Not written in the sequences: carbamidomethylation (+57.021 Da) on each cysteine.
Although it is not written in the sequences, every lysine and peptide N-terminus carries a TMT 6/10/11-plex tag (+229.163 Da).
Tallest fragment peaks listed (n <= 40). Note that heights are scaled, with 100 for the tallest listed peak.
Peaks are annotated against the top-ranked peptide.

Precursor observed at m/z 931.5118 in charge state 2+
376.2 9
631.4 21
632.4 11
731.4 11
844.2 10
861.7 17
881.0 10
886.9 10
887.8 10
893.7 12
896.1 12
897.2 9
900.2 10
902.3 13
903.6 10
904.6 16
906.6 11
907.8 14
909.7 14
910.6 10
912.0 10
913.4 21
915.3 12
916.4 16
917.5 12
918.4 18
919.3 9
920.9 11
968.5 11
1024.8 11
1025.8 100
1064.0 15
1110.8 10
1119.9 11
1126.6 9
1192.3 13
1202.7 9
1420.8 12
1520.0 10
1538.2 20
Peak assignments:
y3-NH3	376.2
b5	731.4
y9	968.5
y11	1202.7
y13	1420.8
y14	1520.0
Peptide: LVFAAYGNVFSAFAR, 0.90
Modified residues: only the fixed ones
Precursor mass error: +0.1 ppm
Explained intensity: 11%
Protein's organism: Homo sapiens
Precursor neutral mass: 1861.009 Da

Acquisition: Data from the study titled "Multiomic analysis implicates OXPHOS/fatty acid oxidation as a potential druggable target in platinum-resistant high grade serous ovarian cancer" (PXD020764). Sample: Homo sapiens. Recorded for this sample: material: cells; health: high grade serous ovarian cancer; extract: acetyl-lysine peptide enrichment (acetylome); multiplexed conditions: cell line pairs (platinum-sensitive and resistant), carboplatin 8 h, 24 h or vehicle, plus bridge channel. The digestion used trypsin. Run on Orbitrap Fusion, fragmented with CID. Expect fragment mass errors of up to 0.5 m/z.